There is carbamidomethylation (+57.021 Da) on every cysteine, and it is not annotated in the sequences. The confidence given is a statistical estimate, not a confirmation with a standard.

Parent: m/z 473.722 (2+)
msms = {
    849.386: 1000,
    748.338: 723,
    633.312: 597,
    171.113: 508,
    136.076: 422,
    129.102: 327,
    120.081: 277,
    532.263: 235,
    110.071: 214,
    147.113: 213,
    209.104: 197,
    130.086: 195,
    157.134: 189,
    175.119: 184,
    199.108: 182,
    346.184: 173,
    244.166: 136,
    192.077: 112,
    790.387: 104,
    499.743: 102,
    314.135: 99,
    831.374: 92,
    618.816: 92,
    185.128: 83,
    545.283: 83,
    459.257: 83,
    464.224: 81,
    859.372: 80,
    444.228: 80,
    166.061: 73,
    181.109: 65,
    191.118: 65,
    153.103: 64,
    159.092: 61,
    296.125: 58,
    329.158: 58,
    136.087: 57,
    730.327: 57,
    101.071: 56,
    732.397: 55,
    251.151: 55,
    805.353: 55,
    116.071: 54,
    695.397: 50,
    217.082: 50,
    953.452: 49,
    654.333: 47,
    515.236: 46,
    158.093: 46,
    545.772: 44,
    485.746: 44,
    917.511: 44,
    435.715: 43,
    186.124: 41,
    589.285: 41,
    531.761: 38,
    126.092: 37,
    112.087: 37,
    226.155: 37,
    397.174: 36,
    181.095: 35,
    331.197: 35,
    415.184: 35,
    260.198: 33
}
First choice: PTDTWGNR
Certainty: 0.99
Calculated mass: 945.4304 Da | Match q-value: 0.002
Fragment ions: {"849.386": "y7", "748.338": "y6", "633.312": "y5", "171.113": "a2", "532.263": "y4", "175.119": "y1", "199.108": "b2", "346.184": "y3", "314.135": "b3", "831.374": "y7-H2O", "159.092": "W immonium", "296.125": "b3-H2O", "329.158": "y3-NH3", "730.327": "y6-H2O", "217.082": "internal TD", "515.236": "y4-NH3", "158.093": "y1-NH3", "112.087": "R-NH3 immonium", "397.174": "b4-H2O", "181.095": "b2-H2O", "415.184": "b4"}

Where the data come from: The sample analysed here came from Bombyx mori. Cleaved with trypsin. Spectra were recorded on Orbitrap Exploris 480 using HCD fragmentation.